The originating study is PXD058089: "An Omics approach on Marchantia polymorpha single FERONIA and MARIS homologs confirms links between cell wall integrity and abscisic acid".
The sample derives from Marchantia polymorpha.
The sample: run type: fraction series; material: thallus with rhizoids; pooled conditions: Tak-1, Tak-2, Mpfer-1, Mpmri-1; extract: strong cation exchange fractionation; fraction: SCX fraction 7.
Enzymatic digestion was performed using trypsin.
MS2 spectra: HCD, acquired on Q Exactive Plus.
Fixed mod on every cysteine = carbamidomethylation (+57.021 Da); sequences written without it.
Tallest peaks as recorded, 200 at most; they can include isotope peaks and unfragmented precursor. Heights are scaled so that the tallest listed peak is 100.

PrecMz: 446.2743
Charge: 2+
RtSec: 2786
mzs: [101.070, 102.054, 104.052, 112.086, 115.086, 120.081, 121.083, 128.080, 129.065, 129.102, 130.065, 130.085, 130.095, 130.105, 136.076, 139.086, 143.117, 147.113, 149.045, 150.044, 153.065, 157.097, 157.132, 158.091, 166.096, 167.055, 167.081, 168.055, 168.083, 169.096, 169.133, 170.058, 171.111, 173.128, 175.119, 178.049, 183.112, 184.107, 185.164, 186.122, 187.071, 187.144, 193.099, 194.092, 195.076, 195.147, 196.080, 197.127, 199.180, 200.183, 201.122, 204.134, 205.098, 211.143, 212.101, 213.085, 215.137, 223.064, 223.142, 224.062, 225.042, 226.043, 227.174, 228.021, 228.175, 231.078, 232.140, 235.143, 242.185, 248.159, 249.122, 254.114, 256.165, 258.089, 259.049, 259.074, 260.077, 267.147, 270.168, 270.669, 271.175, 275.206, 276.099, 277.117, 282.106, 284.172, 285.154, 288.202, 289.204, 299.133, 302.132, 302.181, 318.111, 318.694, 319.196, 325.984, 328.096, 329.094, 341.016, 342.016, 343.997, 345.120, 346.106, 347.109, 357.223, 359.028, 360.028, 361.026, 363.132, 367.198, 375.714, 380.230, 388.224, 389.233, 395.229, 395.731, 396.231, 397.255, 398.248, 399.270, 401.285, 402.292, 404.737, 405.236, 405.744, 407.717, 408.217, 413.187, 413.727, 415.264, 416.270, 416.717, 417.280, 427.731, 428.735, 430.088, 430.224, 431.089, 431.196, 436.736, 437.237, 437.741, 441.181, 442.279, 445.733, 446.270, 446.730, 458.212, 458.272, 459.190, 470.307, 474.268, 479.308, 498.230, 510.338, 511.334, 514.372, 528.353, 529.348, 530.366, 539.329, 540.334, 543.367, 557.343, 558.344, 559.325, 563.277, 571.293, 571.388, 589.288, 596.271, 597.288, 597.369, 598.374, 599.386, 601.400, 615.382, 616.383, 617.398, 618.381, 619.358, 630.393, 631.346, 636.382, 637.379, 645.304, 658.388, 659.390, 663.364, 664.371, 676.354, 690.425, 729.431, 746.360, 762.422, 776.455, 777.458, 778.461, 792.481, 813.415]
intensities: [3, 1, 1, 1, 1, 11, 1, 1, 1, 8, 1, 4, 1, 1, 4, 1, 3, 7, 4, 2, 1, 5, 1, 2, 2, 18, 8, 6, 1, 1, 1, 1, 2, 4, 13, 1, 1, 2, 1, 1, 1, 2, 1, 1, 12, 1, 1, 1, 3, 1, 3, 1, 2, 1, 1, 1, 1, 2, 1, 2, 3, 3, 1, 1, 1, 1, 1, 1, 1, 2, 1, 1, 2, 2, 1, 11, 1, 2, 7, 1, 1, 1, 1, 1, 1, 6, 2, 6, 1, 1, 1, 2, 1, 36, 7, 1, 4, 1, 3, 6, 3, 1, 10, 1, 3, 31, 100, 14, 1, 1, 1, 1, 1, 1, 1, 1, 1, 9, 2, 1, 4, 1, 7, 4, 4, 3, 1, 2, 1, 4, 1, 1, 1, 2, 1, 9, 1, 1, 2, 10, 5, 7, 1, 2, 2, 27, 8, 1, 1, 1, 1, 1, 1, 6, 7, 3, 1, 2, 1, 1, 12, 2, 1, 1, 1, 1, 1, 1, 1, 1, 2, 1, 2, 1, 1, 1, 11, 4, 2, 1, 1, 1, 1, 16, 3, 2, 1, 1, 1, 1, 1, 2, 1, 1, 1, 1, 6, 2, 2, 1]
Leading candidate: VGVPPGPIR
Confidence in the match: secure
Modifications: none | Precursor mass error: +0.3 ppm
Peaks accounted for:
- y1, 175.12
- y2, 288.20
- y4, 442.28
- y5, 539.33
- y5^2, 270.17
- y6, 636.38
- y6^2, 318.69
- b2, 157.10
- b3, 256.17
- y1-NH3, 158.09
- y2-NH3, 271.18
- y6-NH3, 619.36
- y8-NH3^2, 388.22
- b2-H2O, 139.09
- a2, 129.10
- precursor^2, 446.27
- Imm-R-NH3, 112.09
- y5^2 13C, 270.67
- y2 13C, 289.20
- y6^2 13C, 319.20
- y5 13C, 540.33